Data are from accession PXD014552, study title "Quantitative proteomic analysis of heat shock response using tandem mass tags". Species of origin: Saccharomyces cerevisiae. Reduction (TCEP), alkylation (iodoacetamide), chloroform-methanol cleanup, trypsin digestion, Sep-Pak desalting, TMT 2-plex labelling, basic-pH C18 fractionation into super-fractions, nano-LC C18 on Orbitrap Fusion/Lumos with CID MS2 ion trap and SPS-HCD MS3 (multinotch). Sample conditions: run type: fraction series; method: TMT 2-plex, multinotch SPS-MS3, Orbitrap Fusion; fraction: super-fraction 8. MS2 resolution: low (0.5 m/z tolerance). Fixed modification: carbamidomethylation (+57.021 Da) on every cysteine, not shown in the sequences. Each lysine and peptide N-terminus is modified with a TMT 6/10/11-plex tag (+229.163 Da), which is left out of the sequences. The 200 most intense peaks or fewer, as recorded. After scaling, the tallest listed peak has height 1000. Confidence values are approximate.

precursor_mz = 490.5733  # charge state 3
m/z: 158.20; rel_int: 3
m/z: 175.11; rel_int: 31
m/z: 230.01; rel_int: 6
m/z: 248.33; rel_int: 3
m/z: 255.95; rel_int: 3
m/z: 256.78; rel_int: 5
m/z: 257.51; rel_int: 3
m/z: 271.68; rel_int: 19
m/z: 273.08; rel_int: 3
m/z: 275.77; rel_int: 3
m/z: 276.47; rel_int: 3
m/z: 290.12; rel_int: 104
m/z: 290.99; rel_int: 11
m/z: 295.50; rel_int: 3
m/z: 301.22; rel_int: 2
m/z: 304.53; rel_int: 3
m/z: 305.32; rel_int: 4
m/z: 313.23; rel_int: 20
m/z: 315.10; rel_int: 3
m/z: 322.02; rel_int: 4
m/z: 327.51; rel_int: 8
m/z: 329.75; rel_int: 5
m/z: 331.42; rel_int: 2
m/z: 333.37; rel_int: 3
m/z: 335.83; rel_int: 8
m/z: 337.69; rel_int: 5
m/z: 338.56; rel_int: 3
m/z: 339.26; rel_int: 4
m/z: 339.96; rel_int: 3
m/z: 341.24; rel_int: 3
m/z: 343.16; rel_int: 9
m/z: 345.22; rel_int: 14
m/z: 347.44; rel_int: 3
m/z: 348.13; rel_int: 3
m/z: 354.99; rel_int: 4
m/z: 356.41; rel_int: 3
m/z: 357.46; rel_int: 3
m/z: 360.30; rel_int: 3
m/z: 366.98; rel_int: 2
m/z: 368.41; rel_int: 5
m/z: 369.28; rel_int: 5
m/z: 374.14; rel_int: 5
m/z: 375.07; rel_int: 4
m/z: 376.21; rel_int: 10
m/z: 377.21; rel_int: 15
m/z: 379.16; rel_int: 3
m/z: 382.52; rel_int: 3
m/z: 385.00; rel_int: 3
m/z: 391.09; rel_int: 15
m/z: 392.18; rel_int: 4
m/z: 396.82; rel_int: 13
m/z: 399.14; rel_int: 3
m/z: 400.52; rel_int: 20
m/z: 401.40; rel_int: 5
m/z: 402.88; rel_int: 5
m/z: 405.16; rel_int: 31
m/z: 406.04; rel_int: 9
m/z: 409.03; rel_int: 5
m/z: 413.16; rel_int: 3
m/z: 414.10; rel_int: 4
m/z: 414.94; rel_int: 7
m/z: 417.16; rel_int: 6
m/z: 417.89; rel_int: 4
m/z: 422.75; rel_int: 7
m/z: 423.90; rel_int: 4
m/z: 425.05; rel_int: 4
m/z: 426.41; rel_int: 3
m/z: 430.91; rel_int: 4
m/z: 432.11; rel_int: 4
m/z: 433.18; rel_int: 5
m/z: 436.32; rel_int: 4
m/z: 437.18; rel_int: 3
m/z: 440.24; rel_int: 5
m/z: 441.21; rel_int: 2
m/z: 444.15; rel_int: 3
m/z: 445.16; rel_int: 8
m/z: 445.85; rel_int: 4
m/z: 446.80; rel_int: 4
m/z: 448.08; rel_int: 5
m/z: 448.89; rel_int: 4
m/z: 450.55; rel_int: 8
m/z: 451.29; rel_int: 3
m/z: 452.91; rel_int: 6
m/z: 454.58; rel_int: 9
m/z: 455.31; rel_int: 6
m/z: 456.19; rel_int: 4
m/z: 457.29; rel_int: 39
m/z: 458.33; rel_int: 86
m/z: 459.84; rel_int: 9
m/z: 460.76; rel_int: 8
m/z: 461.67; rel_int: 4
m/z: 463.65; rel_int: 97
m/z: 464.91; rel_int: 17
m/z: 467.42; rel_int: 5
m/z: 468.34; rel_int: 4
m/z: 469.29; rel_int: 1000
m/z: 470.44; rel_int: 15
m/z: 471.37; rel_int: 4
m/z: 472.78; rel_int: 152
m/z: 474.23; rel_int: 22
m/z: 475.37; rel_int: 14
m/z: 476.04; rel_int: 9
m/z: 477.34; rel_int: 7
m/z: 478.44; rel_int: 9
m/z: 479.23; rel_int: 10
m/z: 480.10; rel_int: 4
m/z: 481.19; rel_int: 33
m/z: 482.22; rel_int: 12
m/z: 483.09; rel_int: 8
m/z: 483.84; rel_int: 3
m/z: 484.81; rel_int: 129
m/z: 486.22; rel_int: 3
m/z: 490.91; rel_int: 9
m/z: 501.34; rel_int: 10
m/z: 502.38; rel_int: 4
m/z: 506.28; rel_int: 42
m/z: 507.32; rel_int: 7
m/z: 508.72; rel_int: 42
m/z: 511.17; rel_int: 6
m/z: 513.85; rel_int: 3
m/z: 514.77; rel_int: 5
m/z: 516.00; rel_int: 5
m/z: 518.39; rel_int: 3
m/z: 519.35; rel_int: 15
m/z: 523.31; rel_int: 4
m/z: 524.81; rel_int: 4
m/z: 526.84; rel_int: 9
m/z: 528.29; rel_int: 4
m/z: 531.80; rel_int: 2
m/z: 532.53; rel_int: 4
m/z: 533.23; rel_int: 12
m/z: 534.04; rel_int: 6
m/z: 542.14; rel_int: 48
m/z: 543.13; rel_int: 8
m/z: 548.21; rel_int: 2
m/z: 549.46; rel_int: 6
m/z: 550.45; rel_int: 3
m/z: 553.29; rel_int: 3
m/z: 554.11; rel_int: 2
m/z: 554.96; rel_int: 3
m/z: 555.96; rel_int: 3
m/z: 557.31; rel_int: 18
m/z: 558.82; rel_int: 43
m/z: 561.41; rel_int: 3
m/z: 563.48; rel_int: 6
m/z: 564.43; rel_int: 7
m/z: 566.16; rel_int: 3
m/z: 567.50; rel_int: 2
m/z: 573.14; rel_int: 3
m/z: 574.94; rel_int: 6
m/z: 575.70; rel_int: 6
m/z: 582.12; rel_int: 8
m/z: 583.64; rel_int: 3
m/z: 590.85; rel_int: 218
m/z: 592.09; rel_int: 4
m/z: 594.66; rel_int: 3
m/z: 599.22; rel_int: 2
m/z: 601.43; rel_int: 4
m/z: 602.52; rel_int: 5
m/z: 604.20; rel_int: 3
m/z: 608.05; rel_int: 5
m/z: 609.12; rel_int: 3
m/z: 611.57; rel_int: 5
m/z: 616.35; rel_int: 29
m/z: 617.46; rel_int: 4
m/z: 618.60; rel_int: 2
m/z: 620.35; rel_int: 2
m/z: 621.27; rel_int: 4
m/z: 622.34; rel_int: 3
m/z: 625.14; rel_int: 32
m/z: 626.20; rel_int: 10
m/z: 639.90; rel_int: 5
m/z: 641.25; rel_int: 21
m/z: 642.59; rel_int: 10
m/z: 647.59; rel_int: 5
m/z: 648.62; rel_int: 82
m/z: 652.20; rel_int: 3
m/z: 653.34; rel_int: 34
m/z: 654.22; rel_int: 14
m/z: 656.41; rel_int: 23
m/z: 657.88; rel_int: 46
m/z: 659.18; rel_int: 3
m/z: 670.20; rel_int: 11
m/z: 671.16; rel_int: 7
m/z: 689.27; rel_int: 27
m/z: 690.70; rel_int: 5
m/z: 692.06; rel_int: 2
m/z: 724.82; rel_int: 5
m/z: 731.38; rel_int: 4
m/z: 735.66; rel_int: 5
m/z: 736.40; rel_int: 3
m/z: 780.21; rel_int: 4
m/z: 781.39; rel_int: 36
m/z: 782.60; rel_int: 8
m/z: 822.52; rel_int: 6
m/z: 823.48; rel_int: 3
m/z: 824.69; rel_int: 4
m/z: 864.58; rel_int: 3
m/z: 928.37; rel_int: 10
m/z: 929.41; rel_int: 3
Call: LYFQM[Oxidation]HDDR
Certainty: firm, 99%
Other candidates: none in contention
Formula: C62[13C]4H97N16[15N]O19S | Theoretical neutral mass: 1468.6972 Da | Explained intensity: 24% | Protein match: N-terminal acetyltransferase A complex subunit NAT1 (NAT1, P12945) | Residues the ladder does not order: L1-Y2
Peak labels: 175.11 (y1), 290.12 (y2), 405.16 (y3), 406.04 (y3+i), 484.81 (prec-H2O³⁺), 506.28 (b2), 507.32 (b2+i), 542.14 (y4), 543.13 (y4+i), 590.85 (b7²⁺), 648.62 (b8²⁺), 653.34 (b3), 654.22 (b3+i), 689.27 (y5), 781.39 (b4)